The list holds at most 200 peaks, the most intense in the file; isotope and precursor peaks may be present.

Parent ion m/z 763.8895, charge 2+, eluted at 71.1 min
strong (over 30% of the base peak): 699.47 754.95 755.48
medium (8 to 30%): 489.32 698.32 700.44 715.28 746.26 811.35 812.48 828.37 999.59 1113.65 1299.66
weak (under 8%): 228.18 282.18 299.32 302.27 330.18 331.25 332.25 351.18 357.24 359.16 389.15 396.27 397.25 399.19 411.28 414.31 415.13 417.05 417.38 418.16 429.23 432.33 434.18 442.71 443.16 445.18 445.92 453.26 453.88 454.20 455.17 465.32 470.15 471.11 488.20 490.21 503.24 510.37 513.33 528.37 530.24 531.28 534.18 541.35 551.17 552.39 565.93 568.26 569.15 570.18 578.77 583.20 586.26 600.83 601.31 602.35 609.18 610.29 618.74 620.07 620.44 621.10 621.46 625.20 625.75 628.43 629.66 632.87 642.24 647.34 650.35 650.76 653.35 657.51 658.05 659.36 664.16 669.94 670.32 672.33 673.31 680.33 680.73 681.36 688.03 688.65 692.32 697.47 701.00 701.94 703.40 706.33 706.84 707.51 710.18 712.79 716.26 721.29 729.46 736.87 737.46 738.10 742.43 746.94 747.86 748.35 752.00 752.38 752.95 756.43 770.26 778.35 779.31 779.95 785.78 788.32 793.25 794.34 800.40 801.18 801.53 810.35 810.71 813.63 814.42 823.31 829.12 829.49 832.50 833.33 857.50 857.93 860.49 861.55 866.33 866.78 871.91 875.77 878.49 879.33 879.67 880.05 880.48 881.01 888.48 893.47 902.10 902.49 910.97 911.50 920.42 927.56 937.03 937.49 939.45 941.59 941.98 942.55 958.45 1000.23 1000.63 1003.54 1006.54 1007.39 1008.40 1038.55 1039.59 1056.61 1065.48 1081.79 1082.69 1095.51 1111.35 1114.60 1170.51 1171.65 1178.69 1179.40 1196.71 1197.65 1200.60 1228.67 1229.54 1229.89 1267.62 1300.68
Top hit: QVADGDELPLGTGVR
Probability correct: 0.99
Modified residues: none; Precursor mass error: -6.0 ppm; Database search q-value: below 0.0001; Protein match: hydroxyacylglutathione hydrolase (AB1Y20_017630, A0AB34JPI7); Order not shown by the fragments: Q1-V2, G13-R15
Peak assignments: 228.18 = b2 | 331.25 = y3 | 396.27 = b4-H2O | 432.33 = y4 | 489.32 = y5 | 490.21 = y5 M+1 | 586.26 = b6 | 602.35 = y6 | 650.35 = y13^2+ | 681.36 = y7-H2O | 698.32 = b7-NH3 | 699.47 = y7 | 700.44 = y7 M+1 | 715.28 = b7 | 716.26 = b7 M+1 | 754.95 = prec-H2O^2+ | 810.35 = b8-H2O | 811.35 = b8-NH3 | 812.48 = y8 | 813.63 = y8 M+1 | 828.37 = b8 | 941.59 = y9 | 1056.61 = y10 | 1113.65 = y11 | 1114.60 = y11 M+1 | 1196.71 = b12 | 1197.65 = b12 M+1 | 1228.67 = y12 | 1229.54 = y12 M+1 | 1299.66 = y13 | 1300.68 = y13 M+1

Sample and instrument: This sample is of Prymnesium parvum origin. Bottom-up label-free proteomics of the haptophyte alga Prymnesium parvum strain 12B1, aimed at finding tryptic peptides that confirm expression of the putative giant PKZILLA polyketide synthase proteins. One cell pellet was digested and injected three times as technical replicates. Sample conditions: strain: 12B1; material: lyophilized cell pellet; extract: tryptic peptides (urea/SDS lysate). Proteins were proteolysed with trypsin. Instrument: Orbitrap Fusion; fragmentation: CID. Fragments were measured at unit resolution, so match them within 0.5 m/z.